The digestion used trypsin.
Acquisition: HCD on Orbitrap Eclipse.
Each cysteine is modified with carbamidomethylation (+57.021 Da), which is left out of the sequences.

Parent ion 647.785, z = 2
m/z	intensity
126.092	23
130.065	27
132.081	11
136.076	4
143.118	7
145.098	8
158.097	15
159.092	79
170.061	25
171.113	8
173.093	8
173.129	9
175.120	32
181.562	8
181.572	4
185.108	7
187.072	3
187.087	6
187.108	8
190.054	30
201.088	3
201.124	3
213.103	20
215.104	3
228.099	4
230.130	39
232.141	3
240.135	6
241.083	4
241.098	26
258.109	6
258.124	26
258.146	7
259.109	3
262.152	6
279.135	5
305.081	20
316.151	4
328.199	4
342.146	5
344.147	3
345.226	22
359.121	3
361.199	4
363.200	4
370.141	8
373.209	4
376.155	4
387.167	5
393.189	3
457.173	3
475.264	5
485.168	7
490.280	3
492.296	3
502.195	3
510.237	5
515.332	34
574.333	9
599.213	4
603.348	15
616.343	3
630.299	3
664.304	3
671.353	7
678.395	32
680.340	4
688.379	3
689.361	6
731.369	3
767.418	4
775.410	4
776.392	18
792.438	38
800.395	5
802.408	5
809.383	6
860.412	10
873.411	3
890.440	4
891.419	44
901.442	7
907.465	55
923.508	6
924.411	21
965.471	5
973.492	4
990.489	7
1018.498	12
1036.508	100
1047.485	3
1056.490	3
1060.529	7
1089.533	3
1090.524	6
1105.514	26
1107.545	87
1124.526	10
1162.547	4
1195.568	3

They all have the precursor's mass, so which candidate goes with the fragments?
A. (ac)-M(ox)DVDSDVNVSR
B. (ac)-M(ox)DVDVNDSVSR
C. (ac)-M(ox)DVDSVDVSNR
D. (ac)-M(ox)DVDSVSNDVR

(ac)-M(ox)DVDSDVNVSR, option A. Matched b and y fragment ions: 11 for A, 8 for B, 9 for C and 8 for D.

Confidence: 0.99
Peak assignments: 175.120 is y1; 190.054 is b1; 241.083 is b2-64; 262.152 is y2; 305.081 is b2; 376.155 is a3; 475.264 is y4; 574.333 is y5; 671.353 is y6-18; 689.361 is y6; 776.392 is y7; 873.411 is y8-18; 891.419 is y8; 990.489 is y9; 1105.514 is y10